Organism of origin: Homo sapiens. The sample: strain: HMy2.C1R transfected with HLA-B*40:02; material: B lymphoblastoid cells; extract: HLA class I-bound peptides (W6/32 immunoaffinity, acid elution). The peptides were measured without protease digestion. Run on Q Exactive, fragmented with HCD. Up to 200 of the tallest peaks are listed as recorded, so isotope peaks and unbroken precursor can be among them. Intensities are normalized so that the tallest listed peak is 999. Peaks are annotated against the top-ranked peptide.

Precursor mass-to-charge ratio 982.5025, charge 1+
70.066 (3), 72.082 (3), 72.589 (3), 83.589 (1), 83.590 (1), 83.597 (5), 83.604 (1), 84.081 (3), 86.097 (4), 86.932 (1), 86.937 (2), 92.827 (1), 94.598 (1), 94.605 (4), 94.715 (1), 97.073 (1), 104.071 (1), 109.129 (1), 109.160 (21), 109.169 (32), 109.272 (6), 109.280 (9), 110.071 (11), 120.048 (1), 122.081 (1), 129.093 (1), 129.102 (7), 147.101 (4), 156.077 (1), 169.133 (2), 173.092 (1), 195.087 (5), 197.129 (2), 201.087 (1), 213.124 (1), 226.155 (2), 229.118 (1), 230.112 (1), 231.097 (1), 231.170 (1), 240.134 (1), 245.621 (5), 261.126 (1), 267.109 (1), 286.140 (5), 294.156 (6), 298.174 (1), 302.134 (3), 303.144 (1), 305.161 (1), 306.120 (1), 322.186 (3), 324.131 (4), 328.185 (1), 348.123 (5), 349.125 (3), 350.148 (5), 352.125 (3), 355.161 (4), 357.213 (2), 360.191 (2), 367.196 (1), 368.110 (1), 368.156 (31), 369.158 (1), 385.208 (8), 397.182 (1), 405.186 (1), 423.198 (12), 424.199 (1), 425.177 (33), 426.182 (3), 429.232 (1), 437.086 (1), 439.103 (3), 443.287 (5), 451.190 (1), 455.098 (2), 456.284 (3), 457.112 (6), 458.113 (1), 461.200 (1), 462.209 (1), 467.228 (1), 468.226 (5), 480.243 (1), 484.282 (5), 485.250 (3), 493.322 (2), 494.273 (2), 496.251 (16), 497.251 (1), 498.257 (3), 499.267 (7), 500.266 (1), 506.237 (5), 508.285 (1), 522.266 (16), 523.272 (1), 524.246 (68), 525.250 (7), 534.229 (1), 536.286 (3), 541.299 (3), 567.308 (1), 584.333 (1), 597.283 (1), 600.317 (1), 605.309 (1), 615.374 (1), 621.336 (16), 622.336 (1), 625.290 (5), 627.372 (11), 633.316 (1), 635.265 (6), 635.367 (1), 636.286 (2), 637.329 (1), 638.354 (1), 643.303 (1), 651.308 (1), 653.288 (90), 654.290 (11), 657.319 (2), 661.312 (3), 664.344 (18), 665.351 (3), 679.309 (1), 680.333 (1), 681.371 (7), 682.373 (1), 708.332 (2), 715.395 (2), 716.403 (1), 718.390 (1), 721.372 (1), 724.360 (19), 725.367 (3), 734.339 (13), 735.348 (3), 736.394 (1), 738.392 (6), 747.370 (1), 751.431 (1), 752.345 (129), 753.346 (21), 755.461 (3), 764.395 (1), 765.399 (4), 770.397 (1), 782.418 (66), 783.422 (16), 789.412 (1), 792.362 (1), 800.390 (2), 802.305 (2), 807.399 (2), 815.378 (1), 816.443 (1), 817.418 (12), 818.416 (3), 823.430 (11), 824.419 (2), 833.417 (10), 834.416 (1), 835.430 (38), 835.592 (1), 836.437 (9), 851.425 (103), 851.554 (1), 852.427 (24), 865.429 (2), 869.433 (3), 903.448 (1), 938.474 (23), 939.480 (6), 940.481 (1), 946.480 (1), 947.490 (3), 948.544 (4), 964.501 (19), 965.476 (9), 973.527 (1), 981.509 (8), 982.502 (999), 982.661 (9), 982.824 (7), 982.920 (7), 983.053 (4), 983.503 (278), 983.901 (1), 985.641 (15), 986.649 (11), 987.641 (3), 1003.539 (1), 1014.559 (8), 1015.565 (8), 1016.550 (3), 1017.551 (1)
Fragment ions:
ion	m/z
y2 +RF	322.186
y3 +Y	485.250
y5 +PV	681.371
y6 +T	782.418
b2 +AE	201.087
b3 +T	302.134
b5 +PV	498.257
b6 +Y	661.312
b7 +R	817.418
y5-NH3	664.344
y6-NH3	765.399
b5-H2O	480.243
b6-H2O	643.303
b7-NH3	800.390
a2	173.092
precursor-NH3	965.476
precursor	982.502
immonium P	70.066
immonium V	72.082
y5-NH3 isotope	665.351
y5 isotope	682.373
y6 isotope	783.422
b7 isotope	818.416
Peptide: AETPVYRF
Confidence: 90%
Calculated monoisotopic mass: 981.4920 Da | Share of listed intensity explained: 44% | Bonds covered: 5 of 7 | Protein match: Nuclear receptor coactivator 3 (NCOA3, Q9Y6Q9) | Organism: Homo sapiens | Neutral mass: 981.495 Da